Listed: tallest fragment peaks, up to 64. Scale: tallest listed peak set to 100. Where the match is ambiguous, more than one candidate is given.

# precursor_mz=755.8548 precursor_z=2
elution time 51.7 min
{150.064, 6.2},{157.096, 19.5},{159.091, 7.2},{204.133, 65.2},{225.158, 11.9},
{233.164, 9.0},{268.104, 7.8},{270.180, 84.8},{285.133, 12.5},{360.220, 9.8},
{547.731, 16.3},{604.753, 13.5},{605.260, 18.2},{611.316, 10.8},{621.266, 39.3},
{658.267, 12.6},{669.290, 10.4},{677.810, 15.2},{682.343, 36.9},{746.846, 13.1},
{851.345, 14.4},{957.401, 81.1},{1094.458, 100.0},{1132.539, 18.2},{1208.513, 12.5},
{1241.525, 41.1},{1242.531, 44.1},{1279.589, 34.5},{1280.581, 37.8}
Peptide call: GVLFHC(cam)DATQGVGK plus a sodium ion in place of a proton (+21.982 Da), site not determined
Reliability: 90%
Also possible: none
From protein: Cysteine desulfurase IscS (iscS, A0A0K2GIC1)
Position in protein: 173-186
Measured neutral mass: 1509.695 Da
Peak assignments: y10 1094.458 | b3 270.180 | y9 957.401 | y2 204.133 | y11 isotope 1242.531 | y11 1241.525 | y11^2 621.266 | b2 157.096 | b11^2 isotope 605.260 | y10^2 547.731 | y12^2 677.810 | b7 851.345 | b11^2 604.753 | p-H2O^2 746.846 | FH internal 285.133 | b11 1208.513 | y12-NH3^2 669.290 | y4 360.220

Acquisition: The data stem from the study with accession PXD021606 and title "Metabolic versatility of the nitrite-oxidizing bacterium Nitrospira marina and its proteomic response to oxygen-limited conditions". The sample comes from Nitrospira marina Nb-295. Recorded for this sample: strain: Nb-295; material: cells. Cleaved with trypsin. MS instrument: Q Exactive.